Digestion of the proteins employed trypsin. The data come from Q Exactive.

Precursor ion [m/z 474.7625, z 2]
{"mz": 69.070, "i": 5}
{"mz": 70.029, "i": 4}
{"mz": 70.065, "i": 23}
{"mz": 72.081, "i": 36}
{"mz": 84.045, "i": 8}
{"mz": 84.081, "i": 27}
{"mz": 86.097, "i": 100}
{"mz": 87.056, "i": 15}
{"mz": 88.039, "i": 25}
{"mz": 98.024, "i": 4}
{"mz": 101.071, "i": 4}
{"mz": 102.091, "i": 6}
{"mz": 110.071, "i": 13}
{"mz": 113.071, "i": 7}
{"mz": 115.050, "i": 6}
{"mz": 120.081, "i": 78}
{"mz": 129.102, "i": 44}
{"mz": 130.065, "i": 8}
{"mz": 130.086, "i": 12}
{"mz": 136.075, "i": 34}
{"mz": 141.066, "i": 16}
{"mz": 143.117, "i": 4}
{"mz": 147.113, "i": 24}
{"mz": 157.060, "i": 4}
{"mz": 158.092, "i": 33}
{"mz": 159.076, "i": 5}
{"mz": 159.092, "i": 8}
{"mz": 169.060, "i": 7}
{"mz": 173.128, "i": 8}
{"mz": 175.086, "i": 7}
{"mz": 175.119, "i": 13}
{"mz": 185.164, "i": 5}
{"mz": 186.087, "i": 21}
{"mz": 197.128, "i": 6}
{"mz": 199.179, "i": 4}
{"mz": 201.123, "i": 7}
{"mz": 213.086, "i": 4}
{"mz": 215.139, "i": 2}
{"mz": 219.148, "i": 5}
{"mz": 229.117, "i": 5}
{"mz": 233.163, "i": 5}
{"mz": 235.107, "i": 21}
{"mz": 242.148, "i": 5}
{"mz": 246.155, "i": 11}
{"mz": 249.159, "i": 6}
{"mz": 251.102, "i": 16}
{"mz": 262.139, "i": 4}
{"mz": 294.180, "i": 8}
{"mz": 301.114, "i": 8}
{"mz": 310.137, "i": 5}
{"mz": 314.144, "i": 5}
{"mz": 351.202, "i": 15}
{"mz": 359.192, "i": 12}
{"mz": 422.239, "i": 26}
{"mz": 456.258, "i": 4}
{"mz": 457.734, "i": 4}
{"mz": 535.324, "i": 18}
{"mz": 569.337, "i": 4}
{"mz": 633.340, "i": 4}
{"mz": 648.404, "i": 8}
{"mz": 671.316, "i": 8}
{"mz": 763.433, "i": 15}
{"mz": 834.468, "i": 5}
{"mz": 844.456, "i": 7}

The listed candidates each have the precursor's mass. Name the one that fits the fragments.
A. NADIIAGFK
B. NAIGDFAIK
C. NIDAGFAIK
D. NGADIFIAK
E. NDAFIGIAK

The answer is A.

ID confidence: 0.99
Ions assigned: 84.081 imm(K-NH3); 86.097 imm(L/I); 87.056 a1; 88.039 imm(D); 120.081 imm(F); 129.102 y1-H2O; 130.086 y1-NH3; 147.113 y1; 158.092 a2; 169.060 b2-NH3; 186.087 b2; 201.123 internal DI-CO; 229.117 internal DI; 242.148 internal IAG; 294.180 y2; 301.114 b3; 351.202 y3; 422.239 y4; 535.324 y5; 648.404 y6; 763.433 y7; 834.468 y8